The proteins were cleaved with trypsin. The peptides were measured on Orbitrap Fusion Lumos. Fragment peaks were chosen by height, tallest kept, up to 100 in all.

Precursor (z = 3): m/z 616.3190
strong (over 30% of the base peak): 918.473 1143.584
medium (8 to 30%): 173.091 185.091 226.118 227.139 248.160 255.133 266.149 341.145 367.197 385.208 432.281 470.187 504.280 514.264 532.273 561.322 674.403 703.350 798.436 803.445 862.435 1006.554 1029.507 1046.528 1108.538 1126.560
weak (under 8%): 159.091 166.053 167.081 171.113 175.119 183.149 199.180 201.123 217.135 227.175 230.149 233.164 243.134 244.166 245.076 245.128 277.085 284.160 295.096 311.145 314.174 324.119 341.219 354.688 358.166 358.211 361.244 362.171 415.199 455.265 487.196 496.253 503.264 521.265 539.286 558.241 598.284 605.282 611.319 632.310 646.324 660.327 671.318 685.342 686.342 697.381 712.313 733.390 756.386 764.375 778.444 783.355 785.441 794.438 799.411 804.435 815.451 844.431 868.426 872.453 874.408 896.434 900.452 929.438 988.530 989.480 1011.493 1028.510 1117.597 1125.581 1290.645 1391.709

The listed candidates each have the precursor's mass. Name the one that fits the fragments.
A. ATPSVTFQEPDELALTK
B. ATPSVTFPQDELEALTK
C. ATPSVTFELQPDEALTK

Chosen: B (ATPSVTFPQDELEALTK).

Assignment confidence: 99%
Fragment matches: 167.081 int. PS-H2O, 173.091 b2+, 185.091 int. PS, 201.123 int. VT, 217.135 int. FP-CO, 226.118 int. PQ, 230.149 y2-H2O+, 243.134 int. EL, 245.076 int. DE, 245.128 int. FP, 248.160 y2+, 266.149 int. PSV-H2O, 284.160 int. PSV, 341.145 int. PQD, 361.244 y3+, 385.208 int. TPSV, 432.281 y4+, 470.187 int. PQDE, 532.273 int. PSVTF, 539.286 b6-H2O+, 561.322 y5+, 674.403 y6+, 686.342 b7-H2O+, 712.313 int. PQDELE, 785.441 y7-H2O+, 803.445 y7+, 900.452 y8-H2O+, 918.473 y8+, 1028.510 y9-H2O+, 1029.507 y9-NH3+, 1046.528 y9+, 1125.581 y10-H2O+, 1126.560 y10-NH3+, 1143.584 y10+, 1290.645 y11+, 1391.709 y12+